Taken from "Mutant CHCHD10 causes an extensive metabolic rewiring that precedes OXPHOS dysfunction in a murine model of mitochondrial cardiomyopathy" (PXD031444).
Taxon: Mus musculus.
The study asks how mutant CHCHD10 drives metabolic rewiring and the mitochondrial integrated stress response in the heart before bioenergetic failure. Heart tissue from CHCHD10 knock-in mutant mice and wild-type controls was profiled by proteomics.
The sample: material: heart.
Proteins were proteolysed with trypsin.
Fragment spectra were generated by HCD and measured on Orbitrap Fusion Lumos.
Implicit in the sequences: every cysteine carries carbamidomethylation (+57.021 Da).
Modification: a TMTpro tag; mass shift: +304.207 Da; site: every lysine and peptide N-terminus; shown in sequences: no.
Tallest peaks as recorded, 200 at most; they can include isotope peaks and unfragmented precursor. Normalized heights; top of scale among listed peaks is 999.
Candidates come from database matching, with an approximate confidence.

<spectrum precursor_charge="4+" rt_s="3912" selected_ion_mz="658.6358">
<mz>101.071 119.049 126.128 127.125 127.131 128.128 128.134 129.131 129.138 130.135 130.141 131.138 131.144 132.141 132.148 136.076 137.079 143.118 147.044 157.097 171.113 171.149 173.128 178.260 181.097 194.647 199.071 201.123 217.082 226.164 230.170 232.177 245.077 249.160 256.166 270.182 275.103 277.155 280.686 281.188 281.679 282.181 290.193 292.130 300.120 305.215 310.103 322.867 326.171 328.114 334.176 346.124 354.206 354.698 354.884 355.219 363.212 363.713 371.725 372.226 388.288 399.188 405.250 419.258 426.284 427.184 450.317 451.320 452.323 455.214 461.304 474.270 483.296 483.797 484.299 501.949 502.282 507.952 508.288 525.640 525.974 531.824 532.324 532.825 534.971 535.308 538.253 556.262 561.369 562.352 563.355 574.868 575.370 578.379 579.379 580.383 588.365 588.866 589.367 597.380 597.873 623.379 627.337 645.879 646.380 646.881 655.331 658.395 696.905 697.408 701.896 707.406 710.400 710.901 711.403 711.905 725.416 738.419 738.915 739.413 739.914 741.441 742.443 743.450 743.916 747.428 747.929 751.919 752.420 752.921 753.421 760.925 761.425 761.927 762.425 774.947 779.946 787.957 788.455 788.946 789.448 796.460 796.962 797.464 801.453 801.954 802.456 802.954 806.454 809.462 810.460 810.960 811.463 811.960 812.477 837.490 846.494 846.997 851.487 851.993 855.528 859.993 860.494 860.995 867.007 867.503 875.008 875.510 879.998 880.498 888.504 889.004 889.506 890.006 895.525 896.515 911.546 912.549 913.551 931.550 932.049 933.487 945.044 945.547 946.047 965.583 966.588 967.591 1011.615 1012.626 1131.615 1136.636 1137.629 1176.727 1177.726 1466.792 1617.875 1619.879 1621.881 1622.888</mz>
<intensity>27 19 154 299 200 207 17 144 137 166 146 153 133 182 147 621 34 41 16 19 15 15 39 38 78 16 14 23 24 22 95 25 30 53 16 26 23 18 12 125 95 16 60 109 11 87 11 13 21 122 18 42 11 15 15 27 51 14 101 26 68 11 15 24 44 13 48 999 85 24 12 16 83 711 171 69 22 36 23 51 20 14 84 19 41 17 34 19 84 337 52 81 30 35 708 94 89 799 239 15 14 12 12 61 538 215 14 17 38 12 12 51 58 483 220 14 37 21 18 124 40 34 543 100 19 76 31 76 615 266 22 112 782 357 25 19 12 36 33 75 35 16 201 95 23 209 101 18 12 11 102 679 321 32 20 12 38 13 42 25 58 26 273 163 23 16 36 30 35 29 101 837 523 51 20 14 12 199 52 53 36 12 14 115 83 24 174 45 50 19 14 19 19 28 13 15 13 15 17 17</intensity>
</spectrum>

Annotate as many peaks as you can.
451.320 = y1, 226.164 = y1++, 579.379 = y2, 290.193 = y2++, 742.443 = y3, 371.725 = y3++, 855.528 = y4, 912.549 = y5, 1011.615 = y6, 419.258 = b1, 426.284 = b2++, 966.588 = b3, 483.797 = b3++, 532.324 = b4++, 1176.727 = b5, 588.866 = b5++, 646.380 = b6++, 710.901 = b7++, 761.425 = b8++, 810.960 = b9++, 860.494 = b10++, 889.004 = b11++, 945.547 = b12++, 561.369 = y2-H2O, 562.352 = y2-NH3, 281.679 = y2-NH3++, 725.416 = y3-NH3, 363.212 = y3-NH3++, 895.525 = y5-NH3, 701.896 = b7-H2O++, 752.420 = b8-H2O++, 801.954 = b9-H2O++, 851.487 = b10-H2O++, 879.998 = b11-H2O++, 143.118 = internal GL-CO, 157.097 = internal VG, 171.113 = internal GL, 173.128 = internal TV-CO, 201.123 = internal TV, 217.082 = internal N(deam)E-CO, 245.077 = internal N(deam)E, 249.160 = internal LY-CO, 256.166 = internal VVG, 270.182 = internal VGL, 277.155 = internal LY, 292.130 = internal YQ, 326.171 = internal DPL, 328.114 = internal N(deam)ET-H2O, 334.176 = internal GLY, 346.124 = internal N(deam)ET, 455.214 = internal PLN(deam)E, 556.262 = internal PLN(deam)ET, 655.331 = internal PLN(deam)ETV, 101.071 = immonium Q, 136.076 = immonium Y, 305.215 = tag ion, 126.128 = tag reporter, 127.125 = tag reporter, 127.131 = tag reporter, 128.128 = tag reporter, 128.134 = tag reporter, 129.131 = tag reporter, 129.138 = tag reporter, 130.135 = tag reporter, 130.141 = tag reporter, 131.138 = tag reporter, 131.144 = tag reporter, 132.141 = tag reporter, 132.148 = tag reporter, 137.079 = immonium Y 13C, 282.181 = y2-NH3++ 13C, 363.713 = y3-NH3++ 13C, 372.226 = y3++ 13C, 452.323 = y1 13C, 484.299 = b3++ 13C, 532.825 = b4++ 13C, 563.355 = y2-NH3 13C, 580.383 = y2 13C, 589.367 = b5++ 13C, 646.881 = b6++ 13C, 711.403 = b7++ 13C, 711.905 = b7++ 13C2, 743.450 = y3 13C, 752.921 = b8-H2O++ 13C, 753.421 = b8-H2O++ 13C2, 761.927 = b8++ 13C, 762.425 = b8++ 13C2, 802.456 = b9-H2O++ 13C, 802.954 = b9-H2O++ 13C2, 811.463 = b9++ 13C, 811.960 = b9++ 13C2, 851.993 = b10-H2O++ 13C, 860.995 = b10++ 13C, 880.498 = b11-H2O++ 13C, 889.506 = b11++ 13C, 890.006 = b11++ 13C2, 913.551 = y5 13C, 946.047 = b12++ 13C, 967.591 = b3 13C, 1012.626 = y6 13C, 1177.726 = b5 13C

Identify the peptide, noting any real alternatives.
NKDPLN(deam)ETVVGLYQK
ID confidence: near certain, 98%

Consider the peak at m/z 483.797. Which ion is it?
That's b3++ at m/z 483.797, in other words the first 3 residues (NKD), charge 2+.